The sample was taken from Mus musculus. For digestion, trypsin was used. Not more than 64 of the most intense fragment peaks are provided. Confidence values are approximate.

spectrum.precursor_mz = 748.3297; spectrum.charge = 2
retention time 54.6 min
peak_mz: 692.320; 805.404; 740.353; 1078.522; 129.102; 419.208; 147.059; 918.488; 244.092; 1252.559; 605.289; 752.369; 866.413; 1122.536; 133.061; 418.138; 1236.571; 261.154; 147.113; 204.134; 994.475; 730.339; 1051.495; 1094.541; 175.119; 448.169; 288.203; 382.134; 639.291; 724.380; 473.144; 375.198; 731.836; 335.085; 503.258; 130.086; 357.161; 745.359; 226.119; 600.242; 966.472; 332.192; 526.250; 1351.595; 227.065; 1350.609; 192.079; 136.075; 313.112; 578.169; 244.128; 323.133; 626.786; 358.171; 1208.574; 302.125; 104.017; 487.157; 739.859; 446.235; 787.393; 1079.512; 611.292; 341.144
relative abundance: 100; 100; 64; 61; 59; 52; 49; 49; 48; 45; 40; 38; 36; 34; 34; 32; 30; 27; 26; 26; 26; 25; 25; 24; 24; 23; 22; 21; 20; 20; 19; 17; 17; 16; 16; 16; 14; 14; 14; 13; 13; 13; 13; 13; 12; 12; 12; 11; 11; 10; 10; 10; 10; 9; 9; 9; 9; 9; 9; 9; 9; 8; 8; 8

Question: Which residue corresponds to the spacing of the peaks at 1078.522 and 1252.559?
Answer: That is a gap of 174.037, so it matches cysteine (C) with propionamide (residue mass 174.046).

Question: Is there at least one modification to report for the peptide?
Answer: The answer is yes: propionamide on C3 and carbamidomethylation on C4.

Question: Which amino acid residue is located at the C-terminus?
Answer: Lysine, i.e. K.

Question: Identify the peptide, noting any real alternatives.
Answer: DQC[+71.0371]C[+57.0215]IISGESGAGK, probability 90%

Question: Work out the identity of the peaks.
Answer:
- 129.102: y1-18
- 130.086: y1-17
- 147.113: y1
- 204.134: y2
- 227.065: b2-17
- 244.092: b2
- 332.192: y4
- 418.138: b3
- 448.169: internal C[+71.0371]C[+57.0215]I
- 578.169: b4
- 605.289: y7
- 626.786: y12^2+
- 692.320: y8
- 787.393: y9-18
- 805.404: y9
- 918.488: y10
- 1078.522: y11
- 1252.559: y12

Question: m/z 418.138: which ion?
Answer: m/z 418.138 is identified as b3, representing the first 3 residues (DQC), charge 1+.